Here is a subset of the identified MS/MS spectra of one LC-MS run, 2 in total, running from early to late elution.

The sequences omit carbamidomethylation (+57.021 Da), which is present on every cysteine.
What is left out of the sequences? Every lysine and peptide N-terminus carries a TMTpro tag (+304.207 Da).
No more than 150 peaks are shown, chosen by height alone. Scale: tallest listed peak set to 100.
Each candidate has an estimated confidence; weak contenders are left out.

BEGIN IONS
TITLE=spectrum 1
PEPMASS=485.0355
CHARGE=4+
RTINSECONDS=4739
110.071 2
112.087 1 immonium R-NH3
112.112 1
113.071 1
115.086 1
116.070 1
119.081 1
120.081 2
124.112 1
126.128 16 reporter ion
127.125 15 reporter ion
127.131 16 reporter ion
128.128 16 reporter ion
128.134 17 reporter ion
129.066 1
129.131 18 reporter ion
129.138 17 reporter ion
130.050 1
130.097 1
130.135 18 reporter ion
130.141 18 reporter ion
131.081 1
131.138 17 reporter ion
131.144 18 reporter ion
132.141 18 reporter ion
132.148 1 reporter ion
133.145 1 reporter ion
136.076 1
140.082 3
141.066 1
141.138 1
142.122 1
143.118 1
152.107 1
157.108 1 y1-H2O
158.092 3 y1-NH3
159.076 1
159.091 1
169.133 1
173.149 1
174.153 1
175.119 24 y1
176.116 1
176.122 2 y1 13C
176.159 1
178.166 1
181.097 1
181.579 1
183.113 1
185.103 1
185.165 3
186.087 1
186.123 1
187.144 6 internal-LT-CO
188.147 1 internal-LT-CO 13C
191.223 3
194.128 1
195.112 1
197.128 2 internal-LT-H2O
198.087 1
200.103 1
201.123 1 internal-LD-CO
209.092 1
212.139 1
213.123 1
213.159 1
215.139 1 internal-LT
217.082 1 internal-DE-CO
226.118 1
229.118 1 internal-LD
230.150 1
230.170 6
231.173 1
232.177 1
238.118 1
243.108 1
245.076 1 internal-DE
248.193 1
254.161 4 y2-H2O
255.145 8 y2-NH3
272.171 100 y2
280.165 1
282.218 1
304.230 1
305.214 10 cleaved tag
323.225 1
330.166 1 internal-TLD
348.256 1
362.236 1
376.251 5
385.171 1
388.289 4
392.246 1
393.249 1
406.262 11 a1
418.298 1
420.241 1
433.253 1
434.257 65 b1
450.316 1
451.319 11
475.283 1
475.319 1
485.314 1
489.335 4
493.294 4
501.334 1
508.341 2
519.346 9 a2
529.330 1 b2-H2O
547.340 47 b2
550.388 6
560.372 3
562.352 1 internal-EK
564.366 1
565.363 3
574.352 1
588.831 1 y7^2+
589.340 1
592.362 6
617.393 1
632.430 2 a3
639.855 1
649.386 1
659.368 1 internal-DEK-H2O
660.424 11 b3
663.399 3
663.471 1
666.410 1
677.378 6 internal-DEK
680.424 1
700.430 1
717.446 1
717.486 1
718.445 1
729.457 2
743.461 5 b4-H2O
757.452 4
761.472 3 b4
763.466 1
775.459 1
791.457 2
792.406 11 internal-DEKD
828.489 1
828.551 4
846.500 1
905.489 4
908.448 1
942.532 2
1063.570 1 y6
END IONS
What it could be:
* ELLTLDEKDPR - secure
Source protein: Small ribosomal subunit protein uS4 (Rps9, Q6ZWN5)

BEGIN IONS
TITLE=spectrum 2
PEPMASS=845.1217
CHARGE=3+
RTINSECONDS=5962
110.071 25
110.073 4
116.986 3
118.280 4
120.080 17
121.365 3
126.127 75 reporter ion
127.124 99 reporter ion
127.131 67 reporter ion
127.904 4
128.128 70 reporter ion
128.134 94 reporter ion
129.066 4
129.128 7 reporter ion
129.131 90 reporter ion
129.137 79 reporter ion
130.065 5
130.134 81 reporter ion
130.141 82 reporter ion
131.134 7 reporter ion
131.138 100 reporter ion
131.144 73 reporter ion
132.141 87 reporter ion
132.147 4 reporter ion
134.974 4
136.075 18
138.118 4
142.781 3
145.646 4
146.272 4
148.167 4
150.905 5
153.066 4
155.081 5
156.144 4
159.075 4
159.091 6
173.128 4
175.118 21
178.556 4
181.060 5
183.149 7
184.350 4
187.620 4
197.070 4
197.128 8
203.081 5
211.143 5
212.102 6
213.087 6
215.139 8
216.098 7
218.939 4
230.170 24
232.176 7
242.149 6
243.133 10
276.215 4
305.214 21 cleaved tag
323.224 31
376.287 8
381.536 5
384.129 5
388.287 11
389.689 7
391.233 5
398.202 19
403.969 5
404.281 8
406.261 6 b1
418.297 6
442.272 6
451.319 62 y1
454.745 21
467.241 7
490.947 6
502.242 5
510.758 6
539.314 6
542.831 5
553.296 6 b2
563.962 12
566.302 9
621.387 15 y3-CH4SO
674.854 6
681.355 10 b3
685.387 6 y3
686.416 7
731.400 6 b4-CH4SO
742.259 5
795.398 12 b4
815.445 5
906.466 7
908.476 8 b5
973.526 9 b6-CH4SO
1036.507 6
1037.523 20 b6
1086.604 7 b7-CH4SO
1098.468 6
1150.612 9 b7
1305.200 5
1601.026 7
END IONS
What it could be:
* TM(ox)QNLEIELQSQLSM(ox)K - secure

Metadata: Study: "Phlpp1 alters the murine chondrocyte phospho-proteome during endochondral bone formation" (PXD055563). Source species: Mus musculus. Sample details: material: chondrocytes; extract: total protein (unenriched); fraction: 02. enzyme=trypsin. Run on Orbitrap Fusion Lumos.